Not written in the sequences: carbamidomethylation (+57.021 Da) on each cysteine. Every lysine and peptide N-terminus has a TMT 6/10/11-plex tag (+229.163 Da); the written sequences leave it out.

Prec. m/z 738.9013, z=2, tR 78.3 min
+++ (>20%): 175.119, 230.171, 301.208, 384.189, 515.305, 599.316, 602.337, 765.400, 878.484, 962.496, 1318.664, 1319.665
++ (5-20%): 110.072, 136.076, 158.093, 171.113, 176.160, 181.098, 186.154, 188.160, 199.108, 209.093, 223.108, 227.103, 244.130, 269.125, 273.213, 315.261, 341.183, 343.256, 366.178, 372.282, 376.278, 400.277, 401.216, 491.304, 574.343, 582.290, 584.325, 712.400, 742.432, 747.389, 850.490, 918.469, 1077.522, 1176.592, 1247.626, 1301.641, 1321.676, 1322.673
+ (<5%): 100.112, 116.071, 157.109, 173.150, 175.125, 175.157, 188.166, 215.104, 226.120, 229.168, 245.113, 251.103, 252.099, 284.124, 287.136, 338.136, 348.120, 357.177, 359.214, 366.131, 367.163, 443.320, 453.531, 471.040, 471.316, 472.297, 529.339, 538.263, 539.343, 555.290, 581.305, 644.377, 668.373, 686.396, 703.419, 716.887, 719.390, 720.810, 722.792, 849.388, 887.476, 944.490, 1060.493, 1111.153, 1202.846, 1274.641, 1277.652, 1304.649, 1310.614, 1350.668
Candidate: AVDSYIPTPER
Estimated probability: 99%
Modifications: only the fixed ones
Monoisotopic mass: 1475.7823 Da
Intensity explained: 68%
Source protein: Elongation factor Tu (tuf, B8G1W4)
Location: 200-210
Species: Desulfitobacterium hafniense
Precursor neutral mass: 1475.788 Da
Order not shown by the fragments: P7-T8, P9-E10
Labelled peaks: {"175.119": "y1 +R", "401.216": "y3 +PE", "599.316": "y5 +PT", "712.400": "y6 +I", "962.496": "y8 +SY", "1077.522": "y9 +D", "1176.592": "y10 +V", "301.208": "b1 +A", "400.277": "b2 +V", "515.305": "b3 +D", "602.337": "b4 +S", "765.400": "b5 +Y", "878.484": "b6 +I", "157.109": "y1-H2O", "158.093": "y1-NH3", "287.136": "y2-NH3", "384.189": "y3-NH3", "581.305": "y5-H2O", "582.290": "y5-NH3", "944.490": "y8-H2O", "1060.493": "y9-NH3", "584.325": "b4-H2O", "747.389": "b5-H2O", "273.213": "a1", "372.282": "a2", "574.343": "a4", "850.490": "a6", "171.113": "int. PT-CO", "181.098": "int. PT-H2O", "199.108": "int. PT", "209.093": "int. PE-H2O", "215.104": "int. VD", "223.108": "int. SY-CO", "227.103": "int. PE", "251.103": "int. SY", "348.120": "int. DSY-H2O", "366.131": "int. DSY", "136.076": "Imm-Y", "230.171": "cleaved tag"}

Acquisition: Sample origin: Desulfitobacterium hafniense DCB-2. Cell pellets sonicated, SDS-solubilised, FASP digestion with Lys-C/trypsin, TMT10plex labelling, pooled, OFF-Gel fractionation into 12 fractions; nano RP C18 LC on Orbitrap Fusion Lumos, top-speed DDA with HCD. Sample conditions: strain: DCB-2; material: cells; extract: OFF-Gel peptide fraction; fraction: 01. Enzyme: trypsin. Fragment spectra were generated by HCD and measured on Orbitrap Fusion Lumos.